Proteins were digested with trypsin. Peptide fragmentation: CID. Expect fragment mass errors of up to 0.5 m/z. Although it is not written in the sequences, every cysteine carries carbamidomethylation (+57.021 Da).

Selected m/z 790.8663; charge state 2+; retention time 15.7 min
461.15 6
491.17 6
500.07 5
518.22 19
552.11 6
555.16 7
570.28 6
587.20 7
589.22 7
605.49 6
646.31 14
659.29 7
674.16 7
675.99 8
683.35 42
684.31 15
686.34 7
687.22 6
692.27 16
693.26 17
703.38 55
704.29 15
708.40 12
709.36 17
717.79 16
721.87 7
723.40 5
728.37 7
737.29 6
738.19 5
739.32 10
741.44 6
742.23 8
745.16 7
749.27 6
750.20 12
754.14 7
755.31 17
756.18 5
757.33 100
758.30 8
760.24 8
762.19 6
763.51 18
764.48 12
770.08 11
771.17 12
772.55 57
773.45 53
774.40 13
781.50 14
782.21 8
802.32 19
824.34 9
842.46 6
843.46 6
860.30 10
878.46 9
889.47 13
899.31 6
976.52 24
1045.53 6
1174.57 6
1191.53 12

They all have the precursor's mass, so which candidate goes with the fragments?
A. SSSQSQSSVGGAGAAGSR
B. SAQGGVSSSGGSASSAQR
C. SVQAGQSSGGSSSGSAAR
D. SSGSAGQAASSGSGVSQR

Option: A; peptide: SSSQSQSSVGGAGAAGSR. Matching b and y ions: 12 for A, 5 for B, 4 for C and 4 for D.

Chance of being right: 99%
Identified fragments: 461.15 is y5; 518.22 is y6; 587.20 is b6-H2O; 589.22 is y7; 646.31 is y8; 686.34 is y9-NH3; 692.27 is b7; 703.38 is y9; 704.29 is y9 13C; 762.19 is b8-NH3; 802.32 is y10; 860.30 is b9-H2O; 878.46 is b9; 889.47 is y11; 976.52 is y12; 1045.53 is b12-H2O; 1191.53 is y14 or b14